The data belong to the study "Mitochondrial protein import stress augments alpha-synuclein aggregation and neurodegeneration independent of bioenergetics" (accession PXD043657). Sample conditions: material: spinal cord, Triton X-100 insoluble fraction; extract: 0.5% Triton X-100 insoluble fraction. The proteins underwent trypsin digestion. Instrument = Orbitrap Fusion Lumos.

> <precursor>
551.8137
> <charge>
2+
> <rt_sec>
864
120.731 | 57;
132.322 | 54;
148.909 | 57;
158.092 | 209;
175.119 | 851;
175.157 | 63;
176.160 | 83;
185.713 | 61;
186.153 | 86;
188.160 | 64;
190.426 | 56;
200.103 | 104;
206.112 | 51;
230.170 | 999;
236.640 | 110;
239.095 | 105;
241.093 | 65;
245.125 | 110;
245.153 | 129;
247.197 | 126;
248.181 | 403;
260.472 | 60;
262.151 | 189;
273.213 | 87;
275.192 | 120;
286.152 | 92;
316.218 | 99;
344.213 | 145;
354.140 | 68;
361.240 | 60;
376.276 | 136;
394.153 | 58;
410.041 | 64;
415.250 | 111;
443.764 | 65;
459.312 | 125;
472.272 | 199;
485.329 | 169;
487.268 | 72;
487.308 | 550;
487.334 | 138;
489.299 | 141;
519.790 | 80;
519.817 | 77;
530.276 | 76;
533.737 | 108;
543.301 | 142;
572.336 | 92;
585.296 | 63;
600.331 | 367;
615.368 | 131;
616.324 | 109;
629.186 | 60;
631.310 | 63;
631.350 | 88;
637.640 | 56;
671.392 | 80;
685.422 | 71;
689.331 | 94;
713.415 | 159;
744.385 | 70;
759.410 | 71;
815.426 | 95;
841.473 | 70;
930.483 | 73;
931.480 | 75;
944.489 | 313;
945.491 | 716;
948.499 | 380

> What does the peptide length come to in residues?
It has 7 residues.

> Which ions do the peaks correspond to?
175.12 → y1 +R
262.15 → y2 +S
631.35 → y5 +QLQ
759.41 → y6 +Q
344.21 → b1 +[TMT6plex]-N
472.27 → b2 +Q
600.33 → b3 +Q
713.42 → b4 +L
841.47 → b5 +Q
158.09 → y1-NH3
245.13 → y2-NH3
316.22 → a1
572.34 → a3
685.42 → a4
543.30 → precursor-NH3^2
230.17 → whole tag

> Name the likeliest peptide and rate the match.
[TMT6plex]-NQQLQSR
How sure: confident

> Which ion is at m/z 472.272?
m/z 472.272 represents b2, namely the first 2 residues (NQ), charge 1+.

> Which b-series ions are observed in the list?
b1, b2, b3, b4 and b5.